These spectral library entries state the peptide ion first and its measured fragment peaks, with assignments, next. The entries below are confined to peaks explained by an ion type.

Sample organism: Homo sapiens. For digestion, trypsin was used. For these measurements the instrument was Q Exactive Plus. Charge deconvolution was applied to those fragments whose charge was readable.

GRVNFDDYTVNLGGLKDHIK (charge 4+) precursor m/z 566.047
BEGIN PEAKS
110.072,3 immonium H
120.081,31 immonium F
129.102,19 y1-H2O
130.086,6 y1-NH3
136.076,63 immonium Y
147.113,11 y1
173.129,12 internal TV-CO
201.123,6 internal TV
214.117,3 internal VN
260.197,5 y2
263.102,4 internal FD
315.166,9 internal TVN
397.254,8 y3
427.241,30 b4
434.256,3 y8(2+)
546.314,16 a5
574.309,18 b5
638.870,6 y12-H2O(2+)
689.333,20 b6
720.397,5 y13-H2O(2+)
804.362,79 b7
867.503,24 y8
967.424,6 b8
980.588,5 y9
1094.632,55 y10
1193.701,67 y11
1294.749,100 y12
1457.804,28 y13
1554.830,7 y14-H2O
1572.844,23 y14
END PEAKS
Match confidence: 99%

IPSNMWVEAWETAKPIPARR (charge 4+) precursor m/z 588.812
BEGIN PEAKS
102.055,28 immonium E
159.091,64 immonium W
175.119,15 y1
454.792,12 y8(2+)
616.251,8 internal PSNMW
729.341,8 b6
812.457,26 y14(2+)
905.490,24 y15(2+)
957.445,10 b8
1009.627,58 y9
1028.499,11 b9
1120.077,53 y19(2+)
1138.669,87 y10
1324.749,93 y11
1395.786,83 y12
1524.823,100 y13
1623.886,6 y14
2239.129,36 y19
END PEAKS
Match confidence: 98%